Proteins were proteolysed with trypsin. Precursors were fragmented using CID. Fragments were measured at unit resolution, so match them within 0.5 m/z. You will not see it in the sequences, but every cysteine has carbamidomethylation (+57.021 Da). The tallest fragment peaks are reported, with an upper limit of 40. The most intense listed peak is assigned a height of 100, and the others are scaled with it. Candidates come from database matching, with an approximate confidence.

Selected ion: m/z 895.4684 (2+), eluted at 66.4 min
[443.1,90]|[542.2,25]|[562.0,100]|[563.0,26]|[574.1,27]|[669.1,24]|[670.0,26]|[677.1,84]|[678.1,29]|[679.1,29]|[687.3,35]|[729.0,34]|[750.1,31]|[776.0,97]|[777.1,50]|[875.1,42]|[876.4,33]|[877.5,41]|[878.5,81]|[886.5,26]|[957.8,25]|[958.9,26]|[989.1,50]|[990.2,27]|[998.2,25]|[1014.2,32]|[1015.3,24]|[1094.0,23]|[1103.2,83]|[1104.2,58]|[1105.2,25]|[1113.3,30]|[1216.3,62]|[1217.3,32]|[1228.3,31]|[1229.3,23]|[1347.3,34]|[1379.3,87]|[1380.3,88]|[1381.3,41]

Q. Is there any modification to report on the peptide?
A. Nope.

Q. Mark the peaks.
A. y5 = 562.0, y7 = 776.0, y12 M+1 = 1380.3, y12 = 1379.3, y6 = 677.1, y10 = 1103.2, y11 = 1216.3, y10 M+1 = 1104.2, y7 M+1 = 777.1, y9 = 989.1, y8 = 875.1, b6 = 687.3, y11 M+1 = 1217.3, b9 = 1014.2, b11 = 1228.3, b10 = 1113.3, y6 M+1 = 678.1, b5 = 574.1, y9 M+1 = 990.2, y5 M+1 = 563.0, b6-NH3 = 670.0, precursor-H2O 2+ = 886.5, b9 M+1 = 1015.3, b6-H2O = 669.1, b11 M+1 = 1229.3

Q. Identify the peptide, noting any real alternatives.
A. TPLVYLNNVVDGCVAR
Assignment confidence: 99%

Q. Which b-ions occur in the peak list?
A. b5, b6, b9, b10 and b11.